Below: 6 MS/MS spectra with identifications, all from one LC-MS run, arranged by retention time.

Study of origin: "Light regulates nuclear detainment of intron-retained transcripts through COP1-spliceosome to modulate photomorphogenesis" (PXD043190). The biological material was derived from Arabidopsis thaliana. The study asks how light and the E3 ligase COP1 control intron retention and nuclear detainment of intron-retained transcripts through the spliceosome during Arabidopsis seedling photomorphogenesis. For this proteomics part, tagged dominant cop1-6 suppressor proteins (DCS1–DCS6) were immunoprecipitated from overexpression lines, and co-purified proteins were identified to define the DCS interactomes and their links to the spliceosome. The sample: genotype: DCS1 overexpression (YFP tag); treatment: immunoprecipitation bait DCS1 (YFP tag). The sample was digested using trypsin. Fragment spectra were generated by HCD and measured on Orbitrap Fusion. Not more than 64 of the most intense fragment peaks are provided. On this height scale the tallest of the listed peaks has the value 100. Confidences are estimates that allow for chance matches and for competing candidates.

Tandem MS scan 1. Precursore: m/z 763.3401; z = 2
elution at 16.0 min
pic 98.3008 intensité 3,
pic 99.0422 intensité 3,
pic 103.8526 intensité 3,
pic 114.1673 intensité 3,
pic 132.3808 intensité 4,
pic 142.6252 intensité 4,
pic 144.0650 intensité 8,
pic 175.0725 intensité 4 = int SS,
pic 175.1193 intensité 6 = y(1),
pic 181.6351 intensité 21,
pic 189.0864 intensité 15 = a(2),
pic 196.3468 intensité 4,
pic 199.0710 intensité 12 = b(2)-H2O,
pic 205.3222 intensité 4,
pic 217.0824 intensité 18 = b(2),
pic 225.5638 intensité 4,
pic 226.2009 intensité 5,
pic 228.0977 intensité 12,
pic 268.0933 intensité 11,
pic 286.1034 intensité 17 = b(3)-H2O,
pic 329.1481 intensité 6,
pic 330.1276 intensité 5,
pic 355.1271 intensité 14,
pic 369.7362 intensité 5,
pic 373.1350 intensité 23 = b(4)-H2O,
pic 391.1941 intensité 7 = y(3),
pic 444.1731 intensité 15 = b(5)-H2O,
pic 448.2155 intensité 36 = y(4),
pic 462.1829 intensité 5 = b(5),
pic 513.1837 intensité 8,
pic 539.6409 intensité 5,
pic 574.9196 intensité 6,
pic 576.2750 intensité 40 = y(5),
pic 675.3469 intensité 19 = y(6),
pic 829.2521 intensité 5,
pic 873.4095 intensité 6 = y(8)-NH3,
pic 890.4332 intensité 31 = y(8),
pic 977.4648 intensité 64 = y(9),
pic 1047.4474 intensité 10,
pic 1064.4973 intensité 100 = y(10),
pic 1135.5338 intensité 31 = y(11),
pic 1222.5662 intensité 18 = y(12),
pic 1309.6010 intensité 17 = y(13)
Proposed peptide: DTSSASSQSVQGSER (confidence 0.99)

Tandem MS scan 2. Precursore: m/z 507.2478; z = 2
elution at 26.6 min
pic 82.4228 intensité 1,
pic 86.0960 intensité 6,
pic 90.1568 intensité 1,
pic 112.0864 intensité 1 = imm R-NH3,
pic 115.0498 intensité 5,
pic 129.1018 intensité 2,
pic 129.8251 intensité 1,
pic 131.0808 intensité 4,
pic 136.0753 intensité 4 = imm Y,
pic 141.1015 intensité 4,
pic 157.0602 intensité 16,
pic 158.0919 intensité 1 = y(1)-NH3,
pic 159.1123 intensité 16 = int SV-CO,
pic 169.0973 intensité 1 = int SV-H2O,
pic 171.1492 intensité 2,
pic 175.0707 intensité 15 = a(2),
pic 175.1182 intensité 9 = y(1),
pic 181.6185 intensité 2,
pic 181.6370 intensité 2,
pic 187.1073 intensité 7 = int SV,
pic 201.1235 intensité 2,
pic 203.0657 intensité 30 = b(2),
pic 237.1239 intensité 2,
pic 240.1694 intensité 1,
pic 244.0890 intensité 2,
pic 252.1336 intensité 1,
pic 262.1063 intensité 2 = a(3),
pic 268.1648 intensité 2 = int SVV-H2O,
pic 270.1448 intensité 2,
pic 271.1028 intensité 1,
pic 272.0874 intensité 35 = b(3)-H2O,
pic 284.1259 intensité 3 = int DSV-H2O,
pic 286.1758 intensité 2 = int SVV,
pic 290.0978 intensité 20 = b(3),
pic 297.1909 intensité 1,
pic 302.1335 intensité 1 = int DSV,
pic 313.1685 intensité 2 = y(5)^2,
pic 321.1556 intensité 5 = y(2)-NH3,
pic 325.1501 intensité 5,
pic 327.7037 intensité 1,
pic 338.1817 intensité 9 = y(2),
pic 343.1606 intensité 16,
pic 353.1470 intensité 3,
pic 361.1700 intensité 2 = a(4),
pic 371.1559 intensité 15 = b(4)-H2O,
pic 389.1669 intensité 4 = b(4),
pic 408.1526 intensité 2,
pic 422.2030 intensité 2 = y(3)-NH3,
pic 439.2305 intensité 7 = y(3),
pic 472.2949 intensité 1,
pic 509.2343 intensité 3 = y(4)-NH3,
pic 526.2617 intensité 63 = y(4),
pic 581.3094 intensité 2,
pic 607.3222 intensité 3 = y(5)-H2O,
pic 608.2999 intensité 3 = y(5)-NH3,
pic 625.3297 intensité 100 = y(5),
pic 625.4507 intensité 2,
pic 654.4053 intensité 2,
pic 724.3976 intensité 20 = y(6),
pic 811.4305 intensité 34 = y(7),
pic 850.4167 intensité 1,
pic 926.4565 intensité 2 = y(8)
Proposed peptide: SDSVVSTYR (confidence 0.99)

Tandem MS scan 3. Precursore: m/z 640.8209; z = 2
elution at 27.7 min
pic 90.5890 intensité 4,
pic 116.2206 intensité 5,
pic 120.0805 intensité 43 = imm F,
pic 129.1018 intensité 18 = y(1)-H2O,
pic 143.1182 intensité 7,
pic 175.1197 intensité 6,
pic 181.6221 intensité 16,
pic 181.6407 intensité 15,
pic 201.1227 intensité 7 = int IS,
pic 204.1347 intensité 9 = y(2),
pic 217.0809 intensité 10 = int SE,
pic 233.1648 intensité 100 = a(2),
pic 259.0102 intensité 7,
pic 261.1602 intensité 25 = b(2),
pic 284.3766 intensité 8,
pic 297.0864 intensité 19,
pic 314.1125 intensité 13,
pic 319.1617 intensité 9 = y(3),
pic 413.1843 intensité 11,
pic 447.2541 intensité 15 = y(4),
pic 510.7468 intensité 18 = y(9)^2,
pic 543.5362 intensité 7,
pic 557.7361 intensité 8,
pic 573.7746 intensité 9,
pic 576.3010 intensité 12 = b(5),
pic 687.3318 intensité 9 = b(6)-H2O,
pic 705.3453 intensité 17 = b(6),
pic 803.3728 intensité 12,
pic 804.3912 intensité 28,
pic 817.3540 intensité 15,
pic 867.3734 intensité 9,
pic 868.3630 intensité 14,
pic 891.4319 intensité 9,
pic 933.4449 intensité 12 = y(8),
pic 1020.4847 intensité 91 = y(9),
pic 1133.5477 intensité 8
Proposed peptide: FISEVEEKDGK (confidence 0.99)

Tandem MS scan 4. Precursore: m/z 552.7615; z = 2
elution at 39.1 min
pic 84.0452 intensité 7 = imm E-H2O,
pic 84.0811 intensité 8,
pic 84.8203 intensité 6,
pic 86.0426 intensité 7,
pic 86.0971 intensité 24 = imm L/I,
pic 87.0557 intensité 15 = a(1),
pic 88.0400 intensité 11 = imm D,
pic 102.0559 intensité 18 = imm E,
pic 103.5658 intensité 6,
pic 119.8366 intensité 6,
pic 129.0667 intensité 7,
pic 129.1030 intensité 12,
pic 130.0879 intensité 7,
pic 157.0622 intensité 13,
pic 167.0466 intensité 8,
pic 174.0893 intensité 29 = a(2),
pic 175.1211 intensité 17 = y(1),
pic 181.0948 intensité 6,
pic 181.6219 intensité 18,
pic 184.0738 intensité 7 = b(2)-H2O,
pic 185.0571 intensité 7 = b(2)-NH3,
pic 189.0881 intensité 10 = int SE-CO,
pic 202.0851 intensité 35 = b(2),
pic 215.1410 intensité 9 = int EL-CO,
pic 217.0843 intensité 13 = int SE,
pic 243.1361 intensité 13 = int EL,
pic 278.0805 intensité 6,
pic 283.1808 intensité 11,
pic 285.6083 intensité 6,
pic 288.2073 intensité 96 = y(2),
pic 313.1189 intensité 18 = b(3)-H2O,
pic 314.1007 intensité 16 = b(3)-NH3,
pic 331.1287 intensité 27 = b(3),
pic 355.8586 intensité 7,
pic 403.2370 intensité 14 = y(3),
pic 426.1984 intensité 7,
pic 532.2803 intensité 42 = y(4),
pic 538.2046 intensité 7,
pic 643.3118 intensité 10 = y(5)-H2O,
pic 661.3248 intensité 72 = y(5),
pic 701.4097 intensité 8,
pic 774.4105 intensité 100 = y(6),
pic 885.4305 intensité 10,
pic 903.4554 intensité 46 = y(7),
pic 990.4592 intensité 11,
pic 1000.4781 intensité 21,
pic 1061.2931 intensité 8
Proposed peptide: NSELEEDLR (confidence 0.99)

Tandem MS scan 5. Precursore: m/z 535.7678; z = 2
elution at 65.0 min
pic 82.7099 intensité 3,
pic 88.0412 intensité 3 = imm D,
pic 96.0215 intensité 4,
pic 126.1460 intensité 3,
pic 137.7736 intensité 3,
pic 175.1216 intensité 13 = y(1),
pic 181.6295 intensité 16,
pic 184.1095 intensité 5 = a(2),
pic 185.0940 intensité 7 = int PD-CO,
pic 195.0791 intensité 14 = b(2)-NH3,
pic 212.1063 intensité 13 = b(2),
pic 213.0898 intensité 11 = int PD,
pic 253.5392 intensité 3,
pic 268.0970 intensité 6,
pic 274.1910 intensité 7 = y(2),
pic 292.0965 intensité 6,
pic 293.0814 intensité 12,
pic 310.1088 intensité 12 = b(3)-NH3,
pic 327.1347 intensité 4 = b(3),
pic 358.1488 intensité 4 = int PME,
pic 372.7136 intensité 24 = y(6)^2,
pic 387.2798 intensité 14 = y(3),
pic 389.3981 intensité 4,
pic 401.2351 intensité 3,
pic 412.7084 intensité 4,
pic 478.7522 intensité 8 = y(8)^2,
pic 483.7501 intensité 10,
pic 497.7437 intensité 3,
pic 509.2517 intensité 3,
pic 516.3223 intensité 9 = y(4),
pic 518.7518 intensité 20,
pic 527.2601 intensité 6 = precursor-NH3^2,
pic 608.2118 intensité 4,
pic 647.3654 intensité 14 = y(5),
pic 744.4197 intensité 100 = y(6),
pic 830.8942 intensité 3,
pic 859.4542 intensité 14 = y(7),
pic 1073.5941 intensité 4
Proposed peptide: NPDPMELVR (confidence 0.99)

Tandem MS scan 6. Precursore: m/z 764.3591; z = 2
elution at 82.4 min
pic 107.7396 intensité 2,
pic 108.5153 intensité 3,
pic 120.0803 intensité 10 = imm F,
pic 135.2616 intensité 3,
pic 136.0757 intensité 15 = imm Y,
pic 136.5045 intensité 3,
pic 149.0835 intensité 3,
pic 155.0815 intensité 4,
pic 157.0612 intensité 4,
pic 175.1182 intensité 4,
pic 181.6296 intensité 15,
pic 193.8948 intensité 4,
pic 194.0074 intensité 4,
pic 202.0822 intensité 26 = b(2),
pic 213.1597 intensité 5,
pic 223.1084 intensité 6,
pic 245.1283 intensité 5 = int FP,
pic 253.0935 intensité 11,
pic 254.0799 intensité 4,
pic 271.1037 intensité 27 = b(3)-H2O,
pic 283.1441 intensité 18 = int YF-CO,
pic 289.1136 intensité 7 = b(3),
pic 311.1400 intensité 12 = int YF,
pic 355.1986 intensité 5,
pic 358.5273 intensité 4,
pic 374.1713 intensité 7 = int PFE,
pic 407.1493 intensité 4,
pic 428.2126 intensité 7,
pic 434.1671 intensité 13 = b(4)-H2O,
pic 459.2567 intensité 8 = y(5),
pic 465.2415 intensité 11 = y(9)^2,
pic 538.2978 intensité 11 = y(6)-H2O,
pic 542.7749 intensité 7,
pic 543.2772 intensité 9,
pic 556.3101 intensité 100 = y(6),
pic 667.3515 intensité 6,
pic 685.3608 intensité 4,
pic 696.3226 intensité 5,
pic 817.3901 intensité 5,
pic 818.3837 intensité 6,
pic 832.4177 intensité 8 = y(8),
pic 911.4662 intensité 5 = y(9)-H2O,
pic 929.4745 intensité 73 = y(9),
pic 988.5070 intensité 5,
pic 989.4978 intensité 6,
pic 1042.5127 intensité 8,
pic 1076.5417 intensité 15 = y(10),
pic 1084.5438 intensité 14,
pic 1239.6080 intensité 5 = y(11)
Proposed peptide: NSSYFPFEPPAGSK (confidence 0.99)